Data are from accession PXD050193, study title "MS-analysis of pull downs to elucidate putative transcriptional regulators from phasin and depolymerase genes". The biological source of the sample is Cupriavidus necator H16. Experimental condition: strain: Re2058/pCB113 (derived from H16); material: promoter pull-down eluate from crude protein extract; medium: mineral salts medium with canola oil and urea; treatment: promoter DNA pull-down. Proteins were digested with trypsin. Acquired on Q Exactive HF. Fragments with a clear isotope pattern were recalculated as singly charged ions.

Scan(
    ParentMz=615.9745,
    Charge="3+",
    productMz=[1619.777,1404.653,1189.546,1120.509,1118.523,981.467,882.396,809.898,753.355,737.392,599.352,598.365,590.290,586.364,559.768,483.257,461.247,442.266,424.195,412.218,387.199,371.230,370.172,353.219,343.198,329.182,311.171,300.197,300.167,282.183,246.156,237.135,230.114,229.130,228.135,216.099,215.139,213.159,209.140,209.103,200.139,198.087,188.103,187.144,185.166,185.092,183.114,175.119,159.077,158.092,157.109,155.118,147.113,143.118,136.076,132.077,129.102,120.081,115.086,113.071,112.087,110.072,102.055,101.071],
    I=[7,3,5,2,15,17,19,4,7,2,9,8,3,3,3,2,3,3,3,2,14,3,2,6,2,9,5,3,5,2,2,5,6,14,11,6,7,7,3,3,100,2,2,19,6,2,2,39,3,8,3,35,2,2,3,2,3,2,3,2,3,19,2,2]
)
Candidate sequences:
#1 [Carbamidomethyl]-GITINTAHVEYETANR - moderate
Measured neutral mass: 1844.902 Da
Fragment assignments: 175.12 = y1; 461.25 = y4; 590.29 = y5; 753.36 = y6; 882.40 = y7; 981.47 = y8; 1118.52 = y9; 559.77 = y9²⁺; 1404.65 = y12; 809.90 = y14²⁺; 228.14 = b2; 329.18 = b3; 442.27 = b4; 157.11 = y1-H2O; 158.09 = y1-NH3; 311.17 = b3-H2O; 200.14 = a2; 187.14 = internal-IT-CO; 188.10 = internal-NT-CO; 198.09 = internal-NT-H2O; 209.10 = internal-AH; 209.14 = internal-HV-CO; 215.14 = internal-IT; 216.10 = internal-NT; 237.14 = internal-HV; 424.20 = internal-NTAH; 102.06 = E immonium; 110.07 = H immonium; 112.09 = R-NH3 immonium; 136.08 = Y immonium